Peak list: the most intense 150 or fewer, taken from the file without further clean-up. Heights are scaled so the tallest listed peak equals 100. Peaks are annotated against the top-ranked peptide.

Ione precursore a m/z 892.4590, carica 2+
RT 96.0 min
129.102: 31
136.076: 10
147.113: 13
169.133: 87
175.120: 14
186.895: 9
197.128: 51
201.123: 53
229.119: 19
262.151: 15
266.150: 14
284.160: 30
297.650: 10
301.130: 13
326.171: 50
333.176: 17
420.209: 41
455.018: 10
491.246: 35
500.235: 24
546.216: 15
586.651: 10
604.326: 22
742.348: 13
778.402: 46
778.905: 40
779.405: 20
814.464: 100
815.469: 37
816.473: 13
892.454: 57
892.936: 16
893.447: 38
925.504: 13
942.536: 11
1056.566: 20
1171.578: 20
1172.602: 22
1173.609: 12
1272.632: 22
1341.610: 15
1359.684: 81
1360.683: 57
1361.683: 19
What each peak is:
| m/z | ion |
|---|---|
| 814.464 | y8+ |
| 169.133 | int PV-CO |
| 1359.684 | y13+ |
| 892.454 | parent++ |
| 1360.683 | y13+ isotope |
| 201.123 | a2+ |
| 197.128 | int PV |
| 326.171 | b3+ |
| 778.402 | y15++ |
| 420.209 | y4+ |
| 778.905 | y15++ isotope |
| 815.469 | y8+ isotope |
| 491.246 | y5+ |
| 129.102 | y1-H2O+ |
| 284.160 | int PVS |
| 500.235 | int PVSTD |
| 604.326 | y6+ |
| 1272.632 | y12+ |
| 779.405 | y15++ 2nd isotope |
| 1171.578 | y11+ |
| 1056.566 | y10+ |
| 229.119 | b2+ |
| 1361.683 | y13+ 2nd isotope |
| 333.176 | y3+ |
| 266.150 | int PVS-H2O |
| 925.504 | y9-NH3+ |
| 816.473 | y8+ 2nd isotope |
| 147.113 | y1+ |
| 942.536 | y9+ |
Top hit: DLPVSTDNQPLLASGEK
How sure: 99%
Modifications: none
Backbone bonds with an ion: 13 of 16
Stretches of unproven order: D1-L2, P10-L11, G15-E16

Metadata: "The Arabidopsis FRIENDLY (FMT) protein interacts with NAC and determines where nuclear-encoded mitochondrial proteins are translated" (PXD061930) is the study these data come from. organism=Arabidopsis thaliana. Experimental condition: material: seedlings; time: 8 days growth, 6 h biotin labelling; medium: liquid medium; extract: streptavidin-purified biotinylated proteins, on-bead trypsin digest. Cleavage enzyme: trypsin. What were the spectra measured on? Q Exactive Plus.